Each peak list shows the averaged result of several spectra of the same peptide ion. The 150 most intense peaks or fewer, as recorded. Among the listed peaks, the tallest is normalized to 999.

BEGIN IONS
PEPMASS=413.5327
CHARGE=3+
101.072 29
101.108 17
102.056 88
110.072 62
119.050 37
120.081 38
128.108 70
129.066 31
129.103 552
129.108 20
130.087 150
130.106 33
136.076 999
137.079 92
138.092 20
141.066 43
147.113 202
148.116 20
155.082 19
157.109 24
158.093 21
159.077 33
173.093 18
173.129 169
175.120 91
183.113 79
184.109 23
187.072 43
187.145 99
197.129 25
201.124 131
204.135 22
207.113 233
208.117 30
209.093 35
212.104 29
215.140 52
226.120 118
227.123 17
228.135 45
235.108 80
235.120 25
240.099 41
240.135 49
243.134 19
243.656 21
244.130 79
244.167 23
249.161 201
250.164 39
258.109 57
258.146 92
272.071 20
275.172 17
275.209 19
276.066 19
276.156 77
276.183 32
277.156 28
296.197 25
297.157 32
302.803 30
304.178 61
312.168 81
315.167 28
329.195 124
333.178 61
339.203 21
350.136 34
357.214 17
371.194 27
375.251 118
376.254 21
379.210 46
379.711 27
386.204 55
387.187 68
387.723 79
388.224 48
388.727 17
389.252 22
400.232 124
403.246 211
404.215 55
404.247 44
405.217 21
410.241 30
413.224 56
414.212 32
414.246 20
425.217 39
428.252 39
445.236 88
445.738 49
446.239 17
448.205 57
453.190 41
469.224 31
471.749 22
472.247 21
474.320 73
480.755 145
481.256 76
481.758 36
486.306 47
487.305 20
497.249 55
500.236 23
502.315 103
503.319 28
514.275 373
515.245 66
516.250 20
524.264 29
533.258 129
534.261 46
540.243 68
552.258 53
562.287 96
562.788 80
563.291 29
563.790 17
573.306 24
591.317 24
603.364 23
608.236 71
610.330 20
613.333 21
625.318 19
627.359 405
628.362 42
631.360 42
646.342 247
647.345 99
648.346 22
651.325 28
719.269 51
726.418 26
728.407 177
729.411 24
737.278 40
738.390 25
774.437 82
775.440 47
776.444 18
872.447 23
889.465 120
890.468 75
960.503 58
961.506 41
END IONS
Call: RFVVEC[Carbamidomethyl]DGEK, probability 99%
Modifications: carbamidomethylation on C6 | Elemental formula: C52H83N15O18S | Taxon: Escherichia coli
Fragment annotation: y1-H2O at 129.103 | b3 at 403.246 | y1 at 147.113 | y1-NH3 at 130.087 | a3 at 375.251 | b4 at 502.315 | y2-H2O at 258.146 | imm. E at 102.056 | y2 at 276.156 | a4 at 474.320 | y5 at 608.236 | y3 at 333.178 | b2 at 304.178 | y4 at 448.205 | y6-H2O at 719.269 | b3 13C at 404.247 | b5 at 631.360 | y6 at 737.278 | imm. F at 120.081 | y1-H2O 13C at 130.106 | a2 at 276.183 | y2 13C at 277.156 | b4 13C at 503.319 | y3-H2O at 315.167 | a5 at 603.364 | a3 13C at 376.254 | y1 13C at 148.116 | imm. K at 101.108

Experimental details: This one is from Escherichia coli. Tandem mass spectra were obtained by HCD.